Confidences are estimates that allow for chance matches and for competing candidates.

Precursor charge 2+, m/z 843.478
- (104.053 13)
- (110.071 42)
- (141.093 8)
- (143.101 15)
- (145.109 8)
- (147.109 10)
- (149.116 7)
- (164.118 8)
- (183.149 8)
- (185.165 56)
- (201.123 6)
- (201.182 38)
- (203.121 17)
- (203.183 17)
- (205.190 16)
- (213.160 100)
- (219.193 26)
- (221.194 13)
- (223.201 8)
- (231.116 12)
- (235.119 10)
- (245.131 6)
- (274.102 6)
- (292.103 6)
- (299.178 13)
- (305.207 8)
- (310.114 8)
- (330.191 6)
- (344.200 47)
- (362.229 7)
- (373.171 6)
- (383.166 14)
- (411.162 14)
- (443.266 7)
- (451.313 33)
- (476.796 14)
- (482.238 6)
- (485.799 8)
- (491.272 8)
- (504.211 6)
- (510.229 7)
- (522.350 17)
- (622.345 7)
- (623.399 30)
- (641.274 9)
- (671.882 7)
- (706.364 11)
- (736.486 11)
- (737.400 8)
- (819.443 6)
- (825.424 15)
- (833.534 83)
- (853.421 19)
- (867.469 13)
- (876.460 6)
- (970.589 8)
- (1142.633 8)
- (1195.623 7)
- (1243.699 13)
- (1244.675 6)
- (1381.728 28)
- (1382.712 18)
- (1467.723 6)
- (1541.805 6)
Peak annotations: 451.313 (y1 +K[iTRAQ8plex]), 522.350 (y2 +A), 623.399 (y3 +T), 736.486 (y4 +I), 833.534 (y5 +P), 970.589 (y6 +H), 485.799 (y6²⁺), 1142.633 (y8 +GD), 1243.699 (y9 +T), 622.345 (y9²⁺), 671.882 (y10²⁺ +V), 737.400 (y11²⁺ +M), 213.160 (b2 +VI), 344.200 (b3 +M), 443.266 (b4 +V), 853.421 (b8), 476.796 (y6-H2O²⁺), 185.165 (a2), 825.424 (a8), 201.123 (int(VT)), 203.121 (int(MV-CO)), 231.116 (int(MV)), 235.119 (int(HP)), 245.131 (int(IM)), 274.102 (int(TGD)), 310.114 (int(GDH)), 373.171 (int(VTGD)), 411.162 (int(TGDH)), 104.053 (imm. M), 110.071 (imm. H)
Proposed sequence: VIMVTGDHPITAK[iTRAQ8plex] (confidence 99%)
Elemental formula: C68[13C]7H128N19[15N]O21S
Calculated monoisotopic mass: 1684.9489 Da
Bond coverage: 10 of 12
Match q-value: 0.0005
Residues whose order the peaks leave open: V1-I2, G6-D7

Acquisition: Enzymatic digestion was performed using trypsin. Acquisition instrument: Q Exactive.